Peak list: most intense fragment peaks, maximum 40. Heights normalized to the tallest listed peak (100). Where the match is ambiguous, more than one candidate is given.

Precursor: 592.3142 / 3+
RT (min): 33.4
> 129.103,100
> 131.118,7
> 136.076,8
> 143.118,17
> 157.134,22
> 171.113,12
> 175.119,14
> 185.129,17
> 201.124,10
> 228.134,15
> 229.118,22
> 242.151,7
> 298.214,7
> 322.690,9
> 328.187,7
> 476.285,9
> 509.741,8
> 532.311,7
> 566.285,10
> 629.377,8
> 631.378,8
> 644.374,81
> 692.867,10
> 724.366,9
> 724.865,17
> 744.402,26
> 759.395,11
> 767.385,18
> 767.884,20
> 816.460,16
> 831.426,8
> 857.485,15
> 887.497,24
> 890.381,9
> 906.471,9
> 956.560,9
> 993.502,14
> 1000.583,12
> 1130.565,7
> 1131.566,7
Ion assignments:
175.119: y1
476.285: y4
644.374: y6
322.690: y6++
759.395: y7
906.471: y8
993.502: y9
1130.565: y10
767.385: y13++
831.426: y14++
1131.566: b9
566.285: b9++
767.884: y13++ 13C
Rank 1: IKFQQHSFDPATSIR (confidence 99%)
Theoretical neutral mass: 1773.9162 Da
Precursor mass error: +2.6 ppm
Intensity explained: 33%
Bond coverage: 9 of 14
Precursor neutral mass: 1773.921 Da
Residues the ladder does not order: F3-Q5, P10-A11, T12-I14

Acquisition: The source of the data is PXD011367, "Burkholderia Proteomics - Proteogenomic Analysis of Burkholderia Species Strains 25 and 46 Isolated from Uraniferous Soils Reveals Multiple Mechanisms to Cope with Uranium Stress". The sample material stems from Burkholderia sp. H5.7(2011). Sample details: strain: SRS-46; genome: SAMN08567954; material: cells; treatment: untreated (no uranium); dose: 0 µM uranium; time: 1 day; medium: 4 M medium with 0.04% yeast extract. Protein cleavage by trypsin. Instrument for these spectra: Q Exactive.